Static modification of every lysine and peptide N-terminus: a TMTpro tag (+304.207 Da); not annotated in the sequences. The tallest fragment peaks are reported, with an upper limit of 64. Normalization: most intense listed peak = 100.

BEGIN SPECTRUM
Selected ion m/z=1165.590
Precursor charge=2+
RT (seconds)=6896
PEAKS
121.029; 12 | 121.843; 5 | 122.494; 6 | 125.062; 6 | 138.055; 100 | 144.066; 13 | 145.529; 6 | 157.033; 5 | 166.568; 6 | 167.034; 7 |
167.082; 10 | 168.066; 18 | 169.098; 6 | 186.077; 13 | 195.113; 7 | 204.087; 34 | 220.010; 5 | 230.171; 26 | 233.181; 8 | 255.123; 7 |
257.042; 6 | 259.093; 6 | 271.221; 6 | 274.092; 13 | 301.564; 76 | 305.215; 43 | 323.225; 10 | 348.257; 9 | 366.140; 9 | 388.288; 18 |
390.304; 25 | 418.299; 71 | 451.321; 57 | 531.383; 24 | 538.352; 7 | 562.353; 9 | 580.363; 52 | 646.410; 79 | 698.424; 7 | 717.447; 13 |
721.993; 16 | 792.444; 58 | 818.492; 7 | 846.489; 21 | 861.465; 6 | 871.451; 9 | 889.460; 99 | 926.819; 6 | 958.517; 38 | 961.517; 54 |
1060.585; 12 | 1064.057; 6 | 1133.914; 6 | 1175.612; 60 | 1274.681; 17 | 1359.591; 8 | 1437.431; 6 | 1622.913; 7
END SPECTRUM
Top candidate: LLDAEDVDVPS[Phospho]PDEK
Conf.: very strong
Alternative assignments: none close
Modified residues: phosphorylation on S11
Molecular formula: C86[13C]14H163N18[15N]4O38P
Bonds covered: 12 of 14
Protein match: Microtubule-actin cross-linking factor 1, isoforms 1/2/3/4 (Macf1, Q9QXZ0)
Location: 270-284
Organism: Mus musculus
Measured neutral mass: 2329.165 Da
Residues the ladder does not order: P10-S11, P12-D13
Matched peaks: 305.215 = tag ion; 390.304 = a1; 418.299 = b1; 451.321 = y1; 531.383 = b2; 562.353 = y2-H2O; 580.363 = y2; 646.410 = b3; 717.447 = b4; 792.444 = y4; 818.492 = a5; 846.489 = b5; 861.465 = y5-H3PO4; 958.517 = y6-H3PO4; 961.517 = b6; 1060.585 = b7; 1175.612 = b8; 1274.681 = b9

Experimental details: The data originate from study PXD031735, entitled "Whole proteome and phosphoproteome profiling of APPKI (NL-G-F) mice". Sampled organism(s): Mus musculus. The sample: material: brain. The proteins underwent trypsin digestion. MS/MS on Q Exactive HF, fragmentation by HCD.